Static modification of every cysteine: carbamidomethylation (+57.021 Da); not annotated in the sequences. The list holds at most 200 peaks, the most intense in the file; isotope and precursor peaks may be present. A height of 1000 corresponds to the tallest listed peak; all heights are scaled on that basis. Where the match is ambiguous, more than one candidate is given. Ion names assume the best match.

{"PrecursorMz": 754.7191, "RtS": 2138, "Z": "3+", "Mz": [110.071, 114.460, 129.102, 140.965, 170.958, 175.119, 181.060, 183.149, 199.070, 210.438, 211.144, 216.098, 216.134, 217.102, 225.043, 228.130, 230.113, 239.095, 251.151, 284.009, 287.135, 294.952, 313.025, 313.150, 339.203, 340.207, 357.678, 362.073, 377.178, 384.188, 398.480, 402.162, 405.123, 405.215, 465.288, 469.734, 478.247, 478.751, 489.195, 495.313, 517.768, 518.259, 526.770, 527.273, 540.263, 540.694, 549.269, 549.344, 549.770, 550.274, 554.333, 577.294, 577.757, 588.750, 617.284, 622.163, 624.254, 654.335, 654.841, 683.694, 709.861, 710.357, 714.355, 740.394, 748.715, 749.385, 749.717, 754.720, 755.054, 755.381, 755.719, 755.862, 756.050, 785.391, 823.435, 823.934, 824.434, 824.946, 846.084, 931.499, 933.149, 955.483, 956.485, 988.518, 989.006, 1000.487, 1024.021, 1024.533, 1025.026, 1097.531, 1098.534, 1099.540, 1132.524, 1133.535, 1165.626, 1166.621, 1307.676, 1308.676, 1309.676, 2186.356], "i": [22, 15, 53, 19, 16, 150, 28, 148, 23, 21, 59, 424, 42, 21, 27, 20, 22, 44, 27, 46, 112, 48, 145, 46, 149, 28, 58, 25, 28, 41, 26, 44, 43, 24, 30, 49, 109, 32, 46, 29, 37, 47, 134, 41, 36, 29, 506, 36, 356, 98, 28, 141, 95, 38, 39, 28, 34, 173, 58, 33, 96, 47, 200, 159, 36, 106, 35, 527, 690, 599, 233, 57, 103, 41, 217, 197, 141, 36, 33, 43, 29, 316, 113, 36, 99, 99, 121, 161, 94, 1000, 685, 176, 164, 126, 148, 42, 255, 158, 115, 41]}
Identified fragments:
ion	m/z
y1 +R	175.119
y3 +SD	377.178
y5 +SI	577.294
y7 +AH	785.391
y9 +NT	1000.487
y10 +P	1097.531
y10^2+	549.269
y12 +PL	1307.676
y12^2+	654.335
y15^2+ +PLQ	823.435
y18^2+ +DSK	988.518
y19^2+ +A	1024.021
b2 +SQ	216.098
b3 +A	287.135
b4 +D	402.162
b5 +S	489.195
b6 +K	617.284
b7^2+ +P	357.678
b9 +LQ	955.483
b9^2+	478.247
b10^2+ +P	526.770
b11 +L	1165.626
y7-H2O^2+	384.188
y10-H2O^2+	540.263
y13-NH3^2+	709.861
b2-NH3	199.070
b8-H2O^2+	405.215
b9-NH3^2+	469.734
b10-H2O^2+	517.768
b10-NH3^2+	518.259
prec-H2O^3+	748.715
prec^3+	754.720
internal PL-CO	183.149
internal PL	211.144
internal SK	216.134
internal PNT	313.150
internal PLQ	339.203
imm. H	110.071
b2 iso1	217.102
internal PLQ iso1	340.207
b9^2+ iso1	478.751
b10^2+ iso1	527.273
y10^2+ iso1	549.770
y10^2+ iso2	550.274
y12^2+ iso1	654.841
y13-NH3^2+ iso1	710.357
prec^3+ iso1	755.054
prec^3+ iso2	755.381
prec^3+ iso3	755.719
y15^2+ iso1	823.934
y15^2+ iso2	824.434
b9 iso1	956.485
y10 iso1	1098.534
y10 iso2	1099.540
b11 iso1	1166.621
y12 iso1	1308.676
y12 iso2	1309.676
Top candidate: SQADSKPLQPLPNTAHSISDR
Assignment confidence: 99%
PTMs: none | Chemical formula: C95H156N30O34 | Monoisotopic mass: 2261.1400 Da | Precursor mass error: -2.0 ppm | Bond coverage: 14 of 20 | Protein: Ribonuclease P protein subunit p21 (RPP21, Q9H633) | Position in protein: 120-140 | Protein's organism: Homo sapiens | Observed mass: 2261.135 Da

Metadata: organism=Homo sapiens. Frag. method: HCD.